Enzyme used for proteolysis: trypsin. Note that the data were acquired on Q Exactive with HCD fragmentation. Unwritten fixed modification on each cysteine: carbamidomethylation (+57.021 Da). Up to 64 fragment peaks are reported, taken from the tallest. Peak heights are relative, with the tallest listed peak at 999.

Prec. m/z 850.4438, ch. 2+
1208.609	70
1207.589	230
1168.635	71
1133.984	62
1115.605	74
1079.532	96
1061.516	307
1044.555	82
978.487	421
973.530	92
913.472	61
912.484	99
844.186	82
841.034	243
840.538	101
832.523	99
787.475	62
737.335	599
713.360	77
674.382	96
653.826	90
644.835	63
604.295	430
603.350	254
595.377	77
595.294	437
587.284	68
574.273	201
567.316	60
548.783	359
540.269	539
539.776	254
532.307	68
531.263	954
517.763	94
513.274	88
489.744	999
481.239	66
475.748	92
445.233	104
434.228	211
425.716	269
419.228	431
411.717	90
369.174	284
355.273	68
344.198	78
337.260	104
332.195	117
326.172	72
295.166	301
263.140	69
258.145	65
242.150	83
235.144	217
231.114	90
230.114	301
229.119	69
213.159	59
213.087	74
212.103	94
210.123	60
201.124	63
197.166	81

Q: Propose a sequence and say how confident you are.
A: HGLHEYLQTQVVYL - 0.99

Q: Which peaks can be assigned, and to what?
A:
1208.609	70 unassigned
1207.589	230 b10
1168.635	71 unassigned
1133.984	62 unassigned
1115.605	74 unassigned
1079.532	96 b9
1061.516	307 b9-H2O
1044.555	82 unassigned
978.487	421 b8
973.530	92 unassigned
913.472	61 unassigned
912.484	99 unassigned
844.186	82 unassigned
841.034	243 unassigned
840.538	101 unassigned
832.523	99 unassigned
787.475	62 unassigned
737.335	599 b6
713.360	77 unassigned
674.382	96 unassigned
653.826	90 b11^2
644.835	63 b11-H2O^2
604.295	430 b10^2
603.350	254 unassigned
595.377	77 unassigned
595.294	437 b10-H2O^2
587.284	68 unassigned
574.273	201 b5
567.316	60 unassigned
548.783	359 unassigned
540.269	539 b9^2
539.776	254 unassigned
532.307	68 unassigned
531.263	954 b9-H2O^2
517.763	94 unassigned
513.274	88 unassigned
489.744	999 b8^2
481.239	66 b8-NH3^2
475.748	92 unassigned
445.233	104 b4
434.228	211 unassigned
425.716	269 b7^2
419.228	431 unassigned
411.717	90 unassigned
369.174	284 unassigned
355.273	68 unassigned
344.198	78 unassigned
337.260	104 unassigned
332.195	117 unassigned
326.172	72 unassigned
295.166	301 y2
263.140	69 int VY
258.145	65 unassigned
242.150	83 int LQ
235.144	217 int VY-CO
231.114	90 unassigned
230.114	301 int QT
229.119	69 unassigned
213.159	59 unassigned
213.087	74 unassigned
212.103	94 int QT-H2O
210.123	60 unassigned
201.124	63 unassigned
197.166	81 unassigned

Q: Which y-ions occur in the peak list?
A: y2.